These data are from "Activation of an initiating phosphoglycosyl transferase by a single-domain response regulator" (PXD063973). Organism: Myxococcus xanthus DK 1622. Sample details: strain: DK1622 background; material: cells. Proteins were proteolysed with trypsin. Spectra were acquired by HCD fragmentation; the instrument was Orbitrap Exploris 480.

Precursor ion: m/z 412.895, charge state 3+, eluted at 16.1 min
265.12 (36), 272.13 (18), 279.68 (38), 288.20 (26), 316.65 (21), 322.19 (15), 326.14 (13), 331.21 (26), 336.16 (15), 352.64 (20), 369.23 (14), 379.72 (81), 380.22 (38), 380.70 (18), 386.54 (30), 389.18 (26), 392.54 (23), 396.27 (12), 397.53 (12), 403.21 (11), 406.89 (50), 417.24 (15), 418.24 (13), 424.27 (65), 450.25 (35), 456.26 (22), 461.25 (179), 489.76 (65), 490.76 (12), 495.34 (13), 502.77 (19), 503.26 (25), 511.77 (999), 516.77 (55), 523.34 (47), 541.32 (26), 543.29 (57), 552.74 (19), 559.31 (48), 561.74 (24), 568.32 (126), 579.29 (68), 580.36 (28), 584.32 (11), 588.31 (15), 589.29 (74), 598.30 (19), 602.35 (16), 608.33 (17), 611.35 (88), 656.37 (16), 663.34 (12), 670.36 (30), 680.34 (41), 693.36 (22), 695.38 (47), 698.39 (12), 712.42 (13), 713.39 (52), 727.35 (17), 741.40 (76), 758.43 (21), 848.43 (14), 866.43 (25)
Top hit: TLTYAELNRR, secure
Chemical formula: C53H89N17O17 | Calculated mass: 1235.6622 Da | Intensity explained: 56% | Cleavages seen: 5 of 9 | Protein's organism: Myxococcus xanthus | Measured neutral mass: 1235.663 Da
Assignments:
265.12 36 int TY
272.13 18 ?
279.68 38 y4++
288.20 26 ?
316.65 21 ?
322.19 15 ?
326.14 13 ?
331.21 26 ?
336.16 15 int TYA
352.64 20 ?
369.23 14 ?
379.72 81 y6++
380.22 38 ?
380.70 18 ?
386.54 30 ?
389.18 26 ?
392.54 23 ?
396.27 12 ?
397.53 12 ?
403.21 11 ?
406.89 50 p-H2O+++
417.24 15 ?
418.24 13 ?
424.27 65 ?
450.25 35 ?
456.26 22 ?
461.25 179 y7++
489.76 65 ?
490.76 12 ?
495.34 13 ?
502.77 19 y8-H2O++
503.26 25 y8-NH3++
511.77 999 y8++
516.77 55 ?
523.34 47 ?
541.32 26 y4-NH3
543.29 57 ?
552.74 19 ?
559.31 48 y9-H2O++
561.74 24 ?
568.32 126 y9++
579.29 68 ?
580.36 28 ?
584.32 11 ?
588.31 15 ?
589.29 74 ?
598.30 19 ?
602.35 16 ?
608.33 17 ?
611.35 88 ?
656.37 16 ?
663.34 12 ?
670.36 30 y5-NH3
680.34 41 ?
693.36 22 ?
695.38 47 ?
698.39 12 ?
712.42 13 ?
713.39 52 ?
727.35 17 ?
741.40 76 y6-NH3
758.43 21 y6
848.43 14 ?
866.43 25 ?
Likely interfering peptide: LGLSSPPR, 2+, precursor 413.74. Ions: 369.23: y3; 456.26: y4; 543.29: y5; 656.37: y6; 713.39: y7